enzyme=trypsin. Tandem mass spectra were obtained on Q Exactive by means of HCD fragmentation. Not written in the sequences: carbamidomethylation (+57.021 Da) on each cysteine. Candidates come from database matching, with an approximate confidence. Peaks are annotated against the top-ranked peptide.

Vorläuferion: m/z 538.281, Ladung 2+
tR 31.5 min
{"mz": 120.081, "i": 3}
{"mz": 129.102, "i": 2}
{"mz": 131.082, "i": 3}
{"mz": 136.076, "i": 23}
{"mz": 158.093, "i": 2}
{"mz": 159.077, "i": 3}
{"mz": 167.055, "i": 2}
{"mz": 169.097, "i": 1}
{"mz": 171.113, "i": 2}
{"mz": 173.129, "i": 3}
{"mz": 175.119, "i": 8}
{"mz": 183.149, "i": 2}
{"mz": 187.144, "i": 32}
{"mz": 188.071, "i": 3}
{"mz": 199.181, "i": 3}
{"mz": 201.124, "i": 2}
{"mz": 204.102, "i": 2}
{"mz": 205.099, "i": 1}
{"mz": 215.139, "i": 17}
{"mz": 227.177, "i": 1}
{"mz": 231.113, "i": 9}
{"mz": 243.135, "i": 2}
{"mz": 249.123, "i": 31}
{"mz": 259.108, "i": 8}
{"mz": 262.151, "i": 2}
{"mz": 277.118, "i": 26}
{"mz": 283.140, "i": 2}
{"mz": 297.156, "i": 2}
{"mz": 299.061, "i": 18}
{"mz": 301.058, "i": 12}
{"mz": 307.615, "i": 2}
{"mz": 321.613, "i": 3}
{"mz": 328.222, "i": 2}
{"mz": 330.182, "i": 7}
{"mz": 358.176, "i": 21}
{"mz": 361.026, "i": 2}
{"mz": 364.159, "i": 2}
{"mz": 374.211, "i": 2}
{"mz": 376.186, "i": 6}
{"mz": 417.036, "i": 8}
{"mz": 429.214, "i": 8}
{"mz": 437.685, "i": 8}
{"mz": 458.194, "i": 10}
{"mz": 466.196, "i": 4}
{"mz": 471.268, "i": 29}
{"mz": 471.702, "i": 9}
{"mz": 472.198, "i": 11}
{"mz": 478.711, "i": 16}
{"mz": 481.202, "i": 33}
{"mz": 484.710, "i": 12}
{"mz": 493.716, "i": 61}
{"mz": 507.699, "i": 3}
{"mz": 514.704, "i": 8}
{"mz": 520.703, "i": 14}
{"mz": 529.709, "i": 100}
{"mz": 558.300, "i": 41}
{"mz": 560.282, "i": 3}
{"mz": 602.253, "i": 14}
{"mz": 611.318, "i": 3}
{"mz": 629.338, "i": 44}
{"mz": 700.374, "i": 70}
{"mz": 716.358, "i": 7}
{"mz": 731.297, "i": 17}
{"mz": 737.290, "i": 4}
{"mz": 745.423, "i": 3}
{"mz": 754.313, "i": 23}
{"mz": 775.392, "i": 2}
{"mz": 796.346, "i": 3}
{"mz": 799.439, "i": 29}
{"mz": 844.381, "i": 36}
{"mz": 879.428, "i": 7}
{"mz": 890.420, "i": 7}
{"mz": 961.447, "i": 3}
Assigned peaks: 175.119 [y(1)], 374.211 [y(4)], 471.268 [y(5)], 558.300 [y(6)], 629.338 [y(7)], 700.374 [y(8)], 799.439 [y(9)], 277.118 [b(2)], 376.186 [b(3)], 158.093 [y(1)-NH3], 259.108 [b(2)-H2O], 358.176 [b(3)-H2O], 429.214 [b(4)-H2O], 249.123 [a(2)], 297.156 [PAGA internal], 120.081 [F immonium]
Proposed peptide: EFVAASPAGAR
P(correct): 0.99
Elemental formula: C47H74N14O15
Calculated monoisotopic mass: 1074.5458 Da
Stretches of unproven order: E1-F2, A8-A10